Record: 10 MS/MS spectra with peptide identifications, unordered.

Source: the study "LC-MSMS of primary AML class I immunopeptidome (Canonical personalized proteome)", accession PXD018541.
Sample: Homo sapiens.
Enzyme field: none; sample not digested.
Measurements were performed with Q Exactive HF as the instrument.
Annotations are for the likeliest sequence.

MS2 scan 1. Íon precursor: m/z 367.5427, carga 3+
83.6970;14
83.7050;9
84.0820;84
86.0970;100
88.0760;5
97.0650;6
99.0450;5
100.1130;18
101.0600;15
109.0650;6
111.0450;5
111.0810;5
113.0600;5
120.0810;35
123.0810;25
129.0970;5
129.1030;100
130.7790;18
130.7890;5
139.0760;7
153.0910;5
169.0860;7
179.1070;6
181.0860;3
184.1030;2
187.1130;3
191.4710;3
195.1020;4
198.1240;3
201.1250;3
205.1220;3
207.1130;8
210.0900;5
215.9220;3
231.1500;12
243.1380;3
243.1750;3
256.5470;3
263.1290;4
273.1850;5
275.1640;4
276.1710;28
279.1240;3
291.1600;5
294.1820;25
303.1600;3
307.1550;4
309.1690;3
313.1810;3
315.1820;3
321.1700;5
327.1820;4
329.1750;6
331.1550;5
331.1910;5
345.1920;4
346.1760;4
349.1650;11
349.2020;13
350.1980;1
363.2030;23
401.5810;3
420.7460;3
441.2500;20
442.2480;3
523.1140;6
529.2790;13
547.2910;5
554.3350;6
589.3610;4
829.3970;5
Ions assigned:
y2	294.1820
y3	441.2500
y4	554.3350
b3	363.2030
b5	547.2910
y2-H2O	276.1710
b2-H2O	198.1240
b3-H2O	345.1920
b3-NH3	346.1760
b4-H2O	442.2480
b5-H2O	529.2790
imm(K-NH3)	84.0820
imm(L/I)	86.0970
imm(F)	120.0810
Best hit: KSFPSIFKF, probability 99%
Share of listed intensity explained: 45% | Organism: Homo sapiens

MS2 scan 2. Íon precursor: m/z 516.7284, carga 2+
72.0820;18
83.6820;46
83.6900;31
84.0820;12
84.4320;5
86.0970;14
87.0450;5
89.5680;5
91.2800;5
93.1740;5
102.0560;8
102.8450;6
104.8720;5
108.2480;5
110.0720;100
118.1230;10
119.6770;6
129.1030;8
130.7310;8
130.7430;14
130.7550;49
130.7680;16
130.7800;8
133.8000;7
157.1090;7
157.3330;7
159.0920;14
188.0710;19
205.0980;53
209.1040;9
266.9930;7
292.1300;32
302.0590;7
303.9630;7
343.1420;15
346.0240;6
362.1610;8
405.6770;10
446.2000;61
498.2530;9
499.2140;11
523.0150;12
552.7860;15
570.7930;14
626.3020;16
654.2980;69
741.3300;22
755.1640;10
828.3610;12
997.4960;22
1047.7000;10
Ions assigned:
y1	205.0980
y2	292.1300
b4	446.2000
b6	654.2980
b7	741.3300
b8	828.3610
b7-H2O^2+	362.1610
b8-H2O^2+	405.6770
a6	626.3020
internal-AH	209.1040
imm(H)	110.0720
imm(W)	159.0920
Best hit: RSSDAHSSW, probability 99%
Share of listed intensity explained: 46% | Organism: Homo sapiens

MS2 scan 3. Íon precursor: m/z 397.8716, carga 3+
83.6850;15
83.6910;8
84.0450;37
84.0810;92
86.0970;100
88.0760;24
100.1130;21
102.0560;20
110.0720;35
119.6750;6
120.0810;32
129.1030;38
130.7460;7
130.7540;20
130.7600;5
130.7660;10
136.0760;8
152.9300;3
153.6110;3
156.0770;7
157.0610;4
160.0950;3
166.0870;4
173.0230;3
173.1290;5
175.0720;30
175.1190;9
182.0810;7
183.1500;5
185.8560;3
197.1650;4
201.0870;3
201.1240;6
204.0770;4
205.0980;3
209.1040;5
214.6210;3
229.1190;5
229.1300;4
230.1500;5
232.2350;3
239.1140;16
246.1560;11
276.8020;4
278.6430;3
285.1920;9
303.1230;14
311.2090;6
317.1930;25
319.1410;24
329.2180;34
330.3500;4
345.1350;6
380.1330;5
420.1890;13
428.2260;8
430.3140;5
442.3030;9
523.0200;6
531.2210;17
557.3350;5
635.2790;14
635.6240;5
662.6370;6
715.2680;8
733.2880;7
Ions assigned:
y1	182.0810
y2	319.1410
y3	420.1890
y5	635.2790
b2	230.1500
b3	329.2180
b4	442.3030
b5	557.3350
y4-NH3	531.2210
y6-NH3	733.2880
b3-H2O	311.2090
imm(Q-NH3)	84.0450
imm(K-NH3)	84.0810
imm(L/I)	86.0970
imm(H)	110.0720
imm(Y)	136.0760
Best hit: KTVIDSQTHY, probability 99%
Share of listed intensity explained: 47% | Organism: Homo sapiens

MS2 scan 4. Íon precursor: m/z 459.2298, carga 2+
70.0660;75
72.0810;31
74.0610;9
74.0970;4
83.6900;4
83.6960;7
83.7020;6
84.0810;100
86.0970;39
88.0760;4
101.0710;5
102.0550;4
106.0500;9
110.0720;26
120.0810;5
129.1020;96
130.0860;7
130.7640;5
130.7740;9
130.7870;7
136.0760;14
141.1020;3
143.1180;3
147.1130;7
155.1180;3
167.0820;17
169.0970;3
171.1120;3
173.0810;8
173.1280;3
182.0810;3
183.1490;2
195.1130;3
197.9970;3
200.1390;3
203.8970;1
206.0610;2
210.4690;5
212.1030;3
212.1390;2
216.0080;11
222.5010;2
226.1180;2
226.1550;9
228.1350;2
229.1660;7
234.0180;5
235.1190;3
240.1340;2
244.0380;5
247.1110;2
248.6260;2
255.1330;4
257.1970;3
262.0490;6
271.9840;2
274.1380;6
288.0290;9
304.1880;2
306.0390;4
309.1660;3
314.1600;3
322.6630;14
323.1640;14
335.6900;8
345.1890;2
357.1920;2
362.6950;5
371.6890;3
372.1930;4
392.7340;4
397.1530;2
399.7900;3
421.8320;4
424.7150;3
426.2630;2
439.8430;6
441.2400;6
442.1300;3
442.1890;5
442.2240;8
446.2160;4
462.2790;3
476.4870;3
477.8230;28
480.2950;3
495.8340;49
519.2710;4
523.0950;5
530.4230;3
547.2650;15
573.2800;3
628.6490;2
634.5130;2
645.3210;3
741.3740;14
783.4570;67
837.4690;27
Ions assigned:
y1	106.0500
y3	274.1380
y5	442.2240
y6	573.2800
b3	345.1890
b5	547.2650
b6^2+	322.6630
b7	741.3740
a1	74.0610
a5	519.2710
imm(P)	70.0660
Best hit: TSRMAPPAS, probability 98%
Share of listed intensity explained: 16%

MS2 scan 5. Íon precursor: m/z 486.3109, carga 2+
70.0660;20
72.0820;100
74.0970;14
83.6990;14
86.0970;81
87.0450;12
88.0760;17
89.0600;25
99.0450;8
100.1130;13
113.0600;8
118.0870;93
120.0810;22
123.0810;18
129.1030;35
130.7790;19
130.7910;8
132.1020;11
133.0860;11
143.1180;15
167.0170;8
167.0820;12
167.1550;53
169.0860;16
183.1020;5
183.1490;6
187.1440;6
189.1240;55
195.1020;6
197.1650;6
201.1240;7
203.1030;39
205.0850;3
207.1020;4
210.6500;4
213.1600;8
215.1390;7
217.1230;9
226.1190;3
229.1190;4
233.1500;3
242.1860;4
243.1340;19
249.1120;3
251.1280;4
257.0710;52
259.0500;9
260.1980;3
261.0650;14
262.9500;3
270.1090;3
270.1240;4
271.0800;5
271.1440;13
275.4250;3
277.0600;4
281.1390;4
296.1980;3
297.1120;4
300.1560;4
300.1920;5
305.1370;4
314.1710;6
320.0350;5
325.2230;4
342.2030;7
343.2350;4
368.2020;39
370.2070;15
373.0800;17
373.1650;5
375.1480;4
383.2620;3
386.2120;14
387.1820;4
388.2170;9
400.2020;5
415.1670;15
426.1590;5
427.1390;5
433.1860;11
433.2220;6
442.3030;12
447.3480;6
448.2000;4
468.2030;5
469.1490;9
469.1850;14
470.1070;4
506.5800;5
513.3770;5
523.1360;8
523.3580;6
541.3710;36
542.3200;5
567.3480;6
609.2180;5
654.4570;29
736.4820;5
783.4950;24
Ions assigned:
y1	118.0870
y2	189.1240
b2	242.1860
b3	343.2350
b4	442.3030
b5	541.3710
b6	654.4570
b7	783.4950
y3-H2O	300.1560
b3-H2O	325.2230
b5-H2O	523.3580
a5	513.3770
internal-TVV	300.1920
internal-LEA	314.1710
internal-VLE	342.2030
imm(V)	72.0820
imm(L/I)	86.0970
Best hit: KLTVVLEAV, probability 99%
Share of listed intensity explained: 35% | Organism: Homo sapiens

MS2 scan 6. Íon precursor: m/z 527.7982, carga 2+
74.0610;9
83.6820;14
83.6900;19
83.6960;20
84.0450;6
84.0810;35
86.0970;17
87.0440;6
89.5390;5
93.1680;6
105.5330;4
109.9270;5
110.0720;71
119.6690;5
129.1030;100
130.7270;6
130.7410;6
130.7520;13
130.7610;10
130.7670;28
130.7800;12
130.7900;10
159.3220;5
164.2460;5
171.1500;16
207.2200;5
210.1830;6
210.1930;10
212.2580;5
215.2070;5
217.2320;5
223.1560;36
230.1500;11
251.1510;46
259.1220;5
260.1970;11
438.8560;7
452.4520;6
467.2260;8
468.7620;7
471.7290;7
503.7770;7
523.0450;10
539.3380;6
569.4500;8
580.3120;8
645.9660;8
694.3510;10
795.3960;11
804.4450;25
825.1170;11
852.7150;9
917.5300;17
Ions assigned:
y2	260.1970
y7	804.4450
y8	917.5300
b2	251.1510
b4	467.2260
b5	580.3120
b6	694.3510
b7	795.3960
a2	223.1560
imm(T)	74.0610
imm(E-H2O)	84.0450
imm(K-NH3)	84.0810
imm(L/I)	86.0970
imm(H)	110.0720
Best hit: HLSELNTKL, probability 98%
Share of listed intensity explained: 42% | Organism: Homo sapiens

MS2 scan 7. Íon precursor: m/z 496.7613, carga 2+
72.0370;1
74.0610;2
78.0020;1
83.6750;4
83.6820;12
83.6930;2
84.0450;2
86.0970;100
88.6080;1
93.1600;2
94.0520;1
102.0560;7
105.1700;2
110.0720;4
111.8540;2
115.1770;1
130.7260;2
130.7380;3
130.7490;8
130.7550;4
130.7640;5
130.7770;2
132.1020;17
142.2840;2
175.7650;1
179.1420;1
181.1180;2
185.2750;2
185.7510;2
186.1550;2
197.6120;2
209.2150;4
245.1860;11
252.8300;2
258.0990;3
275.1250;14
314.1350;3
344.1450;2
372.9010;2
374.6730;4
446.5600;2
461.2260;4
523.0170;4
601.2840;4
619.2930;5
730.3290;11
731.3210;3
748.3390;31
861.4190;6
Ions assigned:
y1	132.1020
y2	245.1860
b2	275.1250
b4	461.2260
b6	619.2930
b7	748.3390
b7^2+	374.6730
b8	861.4190
b3-H2O	344.1450
b6-H2O	601.2840
b7-H2O	730.3290
imm(T)	74.0610
imm(E-H2O)	84.0450
imm(L/I)	86.0970
imm(E)	102.0560
imm(H)	110.0720
Best hit: HHSVGTELL, probability 99%
Share of listed intensity explained: 71% | Organism: Homo sapiens

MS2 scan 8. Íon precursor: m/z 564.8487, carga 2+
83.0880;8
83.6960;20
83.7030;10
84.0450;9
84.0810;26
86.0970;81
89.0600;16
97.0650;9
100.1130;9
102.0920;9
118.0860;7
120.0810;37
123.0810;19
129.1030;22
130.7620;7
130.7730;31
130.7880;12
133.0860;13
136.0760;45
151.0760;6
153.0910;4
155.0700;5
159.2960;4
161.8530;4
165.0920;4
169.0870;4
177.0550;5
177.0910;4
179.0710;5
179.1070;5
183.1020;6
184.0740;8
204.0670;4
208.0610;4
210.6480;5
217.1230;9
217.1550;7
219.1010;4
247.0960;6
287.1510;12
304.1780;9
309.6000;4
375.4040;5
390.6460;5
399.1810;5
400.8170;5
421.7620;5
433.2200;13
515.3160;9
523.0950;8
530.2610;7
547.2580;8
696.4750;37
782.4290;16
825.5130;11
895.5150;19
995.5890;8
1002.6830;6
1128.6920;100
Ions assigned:
y1	118.0860
y2	217.1550
y6	696.4750
y7	825.5130
b2	304.1780
b3	433.2200
b2-NH3	287.1510
b6-NH3	782.4290
b7-NH3	895.5150
p	1128.6920
imm(E-H2O)	84.0450
imm(L/I)	86.0970
imm(F)	120.0810
Best hit: FREPRLLVV, probability 99%
Share of listed intensity explained: 46% | Organism: Homo sapiens

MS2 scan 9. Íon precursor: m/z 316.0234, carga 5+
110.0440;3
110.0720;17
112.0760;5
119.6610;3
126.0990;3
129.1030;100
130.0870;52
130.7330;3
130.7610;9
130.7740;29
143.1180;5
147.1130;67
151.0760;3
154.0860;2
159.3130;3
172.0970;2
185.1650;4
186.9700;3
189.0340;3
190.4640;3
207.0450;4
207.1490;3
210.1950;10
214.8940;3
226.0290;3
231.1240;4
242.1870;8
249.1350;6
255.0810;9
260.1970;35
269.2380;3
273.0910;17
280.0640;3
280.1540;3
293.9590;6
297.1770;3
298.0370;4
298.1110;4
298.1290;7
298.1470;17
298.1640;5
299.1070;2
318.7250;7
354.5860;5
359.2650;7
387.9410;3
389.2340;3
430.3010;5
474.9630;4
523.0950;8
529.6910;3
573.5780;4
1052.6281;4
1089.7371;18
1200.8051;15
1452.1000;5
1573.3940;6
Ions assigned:
y1	147.1130
y2	260.1970
y3	359.2650
y4	430.3010
y1-H2O	129.1030
y1-NH3	130.0870
y2-H2O	242.1870
b2-NH3	249.1350
b10-NH3	1200.8051
imm(H)	110.0720
Best hit: KHKRKKVKLAVLK, probability 90%
Share of listed intensity explained: 54% | Organism: Homo sapiens

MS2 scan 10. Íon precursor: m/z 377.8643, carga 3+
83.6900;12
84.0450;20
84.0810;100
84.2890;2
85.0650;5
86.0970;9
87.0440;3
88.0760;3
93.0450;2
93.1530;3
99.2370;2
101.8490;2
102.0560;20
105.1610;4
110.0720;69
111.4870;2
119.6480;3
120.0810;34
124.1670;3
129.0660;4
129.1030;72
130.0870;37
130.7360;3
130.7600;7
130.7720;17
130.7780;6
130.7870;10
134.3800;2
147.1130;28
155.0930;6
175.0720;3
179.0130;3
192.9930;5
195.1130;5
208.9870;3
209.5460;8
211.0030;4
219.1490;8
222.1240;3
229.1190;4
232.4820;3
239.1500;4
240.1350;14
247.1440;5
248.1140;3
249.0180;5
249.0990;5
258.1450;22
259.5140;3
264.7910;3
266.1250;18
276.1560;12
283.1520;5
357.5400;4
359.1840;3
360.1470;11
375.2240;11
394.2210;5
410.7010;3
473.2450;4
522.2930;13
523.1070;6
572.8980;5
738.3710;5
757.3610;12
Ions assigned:
y1	147.1130
y2	276.1560
y3	375.2240
y4	522.2930
y6	738.3710
b2	266.1250
b3	394.2210
b6	757.3610
y1-H2O	129.1030
y1-NH3	130.0870
y2-H2O	258.1450
b2-H2O	248.1140
b2-NH3	249.0990
imm(E-H2O)	84.0450
imm(K-NH3)	84.0810
imm(E)	102.0560
imm(H)	110.0720
imm(F)	120.0810
Best hit: HQKSEFVEK, probability 99%
Share of listed intensity explained: 68% | Organism: Homo sapiens